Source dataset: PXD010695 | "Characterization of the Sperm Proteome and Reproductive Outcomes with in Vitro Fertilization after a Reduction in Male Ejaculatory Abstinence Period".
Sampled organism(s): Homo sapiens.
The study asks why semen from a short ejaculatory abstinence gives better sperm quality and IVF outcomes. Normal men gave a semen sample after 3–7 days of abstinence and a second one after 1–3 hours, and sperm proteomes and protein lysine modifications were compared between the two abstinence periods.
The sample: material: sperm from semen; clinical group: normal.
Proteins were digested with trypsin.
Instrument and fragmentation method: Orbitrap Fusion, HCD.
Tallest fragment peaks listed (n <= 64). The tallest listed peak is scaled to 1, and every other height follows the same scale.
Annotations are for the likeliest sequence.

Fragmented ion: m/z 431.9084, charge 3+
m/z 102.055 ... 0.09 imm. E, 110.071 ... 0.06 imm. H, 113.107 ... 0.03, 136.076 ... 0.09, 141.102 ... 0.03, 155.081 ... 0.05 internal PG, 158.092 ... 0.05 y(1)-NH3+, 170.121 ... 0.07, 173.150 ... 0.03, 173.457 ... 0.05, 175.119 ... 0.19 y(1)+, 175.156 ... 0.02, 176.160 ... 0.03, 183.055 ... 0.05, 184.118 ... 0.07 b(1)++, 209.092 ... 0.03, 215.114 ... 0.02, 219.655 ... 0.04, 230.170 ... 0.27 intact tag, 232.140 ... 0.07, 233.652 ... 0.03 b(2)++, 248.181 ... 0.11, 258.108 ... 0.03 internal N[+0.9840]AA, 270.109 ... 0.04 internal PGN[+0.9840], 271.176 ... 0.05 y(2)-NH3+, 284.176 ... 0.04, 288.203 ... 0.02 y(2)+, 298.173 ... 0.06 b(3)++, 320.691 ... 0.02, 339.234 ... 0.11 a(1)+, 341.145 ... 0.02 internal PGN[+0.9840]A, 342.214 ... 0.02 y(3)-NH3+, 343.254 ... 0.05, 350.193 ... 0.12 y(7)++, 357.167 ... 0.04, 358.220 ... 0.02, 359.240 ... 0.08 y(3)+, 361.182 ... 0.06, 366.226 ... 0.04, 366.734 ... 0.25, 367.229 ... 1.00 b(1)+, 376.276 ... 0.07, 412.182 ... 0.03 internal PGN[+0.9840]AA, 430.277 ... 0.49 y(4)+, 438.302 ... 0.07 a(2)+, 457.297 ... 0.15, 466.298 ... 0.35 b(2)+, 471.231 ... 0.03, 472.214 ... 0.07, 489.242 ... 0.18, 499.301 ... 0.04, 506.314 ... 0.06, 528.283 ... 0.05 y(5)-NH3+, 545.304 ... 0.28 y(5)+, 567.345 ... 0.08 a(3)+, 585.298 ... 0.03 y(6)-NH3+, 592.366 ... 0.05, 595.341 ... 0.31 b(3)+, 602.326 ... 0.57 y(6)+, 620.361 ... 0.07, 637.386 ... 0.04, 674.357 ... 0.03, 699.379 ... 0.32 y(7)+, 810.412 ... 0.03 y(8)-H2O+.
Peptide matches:
1. [+229.1629]-HVEPGN[+0.9840]AAIR: 0.99
Mods: a TMT 6/10/11-plex tag on the N-terminus and deamidation on N6; Chemical formula: C53[13C]4H93N16[15N]O17; Calculated mass: 1292.7040 Da; Error: -0.5 ppm; Share of listed intensity explained: 72%; Backbone bonds with an ion: 9 of 9; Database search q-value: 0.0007; Protein match: Hydroxyacylglutathione hydrolase, mitochondrial (HAGH, Q16775); Location: 233-242; Species: Homo sapiens; Order not shown by the fragments: none